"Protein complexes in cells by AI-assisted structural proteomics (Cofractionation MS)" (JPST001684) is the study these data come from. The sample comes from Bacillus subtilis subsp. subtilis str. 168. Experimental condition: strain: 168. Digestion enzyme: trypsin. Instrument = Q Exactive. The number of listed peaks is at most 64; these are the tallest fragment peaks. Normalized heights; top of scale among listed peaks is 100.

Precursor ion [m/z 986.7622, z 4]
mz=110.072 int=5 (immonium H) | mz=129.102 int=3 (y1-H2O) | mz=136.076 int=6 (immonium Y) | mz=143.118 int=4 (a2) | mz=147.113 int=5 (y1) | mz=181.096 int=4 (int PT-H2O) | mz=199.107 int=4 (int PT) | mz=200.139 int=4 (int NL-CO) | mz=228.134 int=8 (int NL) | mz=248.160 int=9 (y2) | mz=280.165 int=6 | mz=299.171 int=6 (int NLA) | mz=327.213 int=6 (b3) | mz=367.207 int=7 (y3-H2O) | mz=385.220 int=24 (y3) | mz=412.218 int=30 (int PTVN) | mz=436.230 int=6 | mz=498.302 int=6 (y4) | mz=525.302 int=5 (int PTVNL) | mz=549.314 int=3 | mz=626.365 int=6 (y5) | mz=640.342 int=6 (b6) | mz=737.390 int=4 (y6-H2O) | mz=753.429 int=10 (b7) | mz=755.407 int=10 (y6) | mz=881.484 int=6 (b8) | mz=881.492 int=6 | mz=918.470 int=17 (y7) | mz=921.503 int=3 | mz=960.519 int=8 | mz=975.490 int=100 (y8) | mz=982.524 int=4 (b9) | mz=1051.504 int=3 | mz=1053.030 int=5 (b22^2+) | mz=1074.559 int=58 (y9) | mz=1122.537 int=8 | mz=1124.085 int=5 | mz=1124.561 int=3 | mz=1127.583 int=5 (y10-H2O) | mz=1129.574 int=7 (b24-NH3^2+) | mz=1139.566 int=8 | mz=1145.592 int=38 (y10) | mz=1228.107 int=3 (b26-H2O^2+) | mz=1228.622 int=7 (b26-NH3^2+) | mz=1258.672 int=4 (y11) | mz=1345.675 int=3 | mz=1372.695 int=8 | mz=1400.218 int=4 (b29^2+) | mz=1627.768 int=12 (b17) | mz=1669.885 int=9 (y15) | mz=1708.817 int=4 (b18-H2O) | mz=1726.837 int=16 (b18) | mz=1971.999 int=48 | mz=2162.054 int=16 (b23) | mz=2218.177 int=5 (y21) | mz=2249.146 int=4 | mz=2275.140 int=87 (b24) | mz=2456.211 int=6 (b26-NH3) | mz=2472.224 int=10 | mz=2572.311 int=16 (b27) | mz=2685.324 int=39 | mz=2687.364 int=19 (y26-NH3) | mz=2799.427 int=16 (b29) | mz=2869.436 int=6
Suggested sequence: IGRPSELQTSGGGSDANVIAGHGIPTVNLAVGYEQIHTK [0.99]
Formula: C170H275N51O57
Explained intensity: 78%
Protein match: Uncharacterized protein YqjE (yqjE, P54542)
Neutral mass: 3943.020 Da
Order not fixed by the main ion series: I1-R3, P4-E6, S10-N17, I19-H22, P25-V27